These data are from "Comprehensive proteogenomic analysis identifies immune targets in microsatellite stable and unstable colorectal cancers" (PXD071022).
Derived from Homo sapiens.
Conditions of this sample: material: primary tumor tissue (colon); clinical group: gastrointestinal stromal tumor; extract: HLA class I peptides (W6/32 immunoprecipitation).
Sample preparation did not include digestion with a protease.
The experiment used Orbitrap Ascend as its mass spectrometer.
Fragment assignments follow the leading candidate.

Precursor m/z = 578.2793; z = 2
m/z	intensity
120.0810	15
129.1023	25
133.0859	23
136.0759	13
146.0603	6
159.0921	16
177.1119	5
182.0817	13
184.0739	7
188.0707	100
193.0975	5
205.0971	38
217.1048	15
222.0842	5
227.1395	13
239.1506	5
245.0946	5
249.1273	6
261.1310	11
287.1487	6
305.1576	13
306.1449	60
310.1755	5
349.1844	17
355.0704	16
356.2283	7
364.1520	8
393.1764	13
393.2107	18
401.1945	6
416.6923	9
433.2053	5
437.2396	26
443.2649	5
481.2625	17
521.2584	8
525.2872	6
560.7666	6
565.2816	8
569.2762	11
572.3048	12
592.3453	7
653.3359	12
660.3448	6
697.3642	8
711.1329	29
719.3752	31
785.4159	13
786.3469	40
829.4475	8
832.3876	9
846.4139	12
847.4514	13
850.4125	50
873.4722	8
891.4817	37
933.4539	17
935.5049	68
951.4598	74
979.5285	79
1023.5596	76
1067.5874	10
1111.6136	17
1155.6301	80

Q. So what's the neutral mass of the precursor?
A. Neutral mass: 1154.544 Da; formula: (m/z − 1.00728) × 2.

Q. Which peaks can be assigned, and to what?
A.
205.0971: y1
306.1449: y2
356.2283: b3
443.2649: b4
572.3048: b5
719.3752: b6
850.4125: b7
951.4598: b8
239.1506: b2-18
933.4539: b8-18
569.2762: parent-18^2
364.1520: internal SEF
120.0810: imm(F)
159.0921: imm(W)

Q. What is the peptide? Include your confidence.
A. KQVSEFMTW [99%]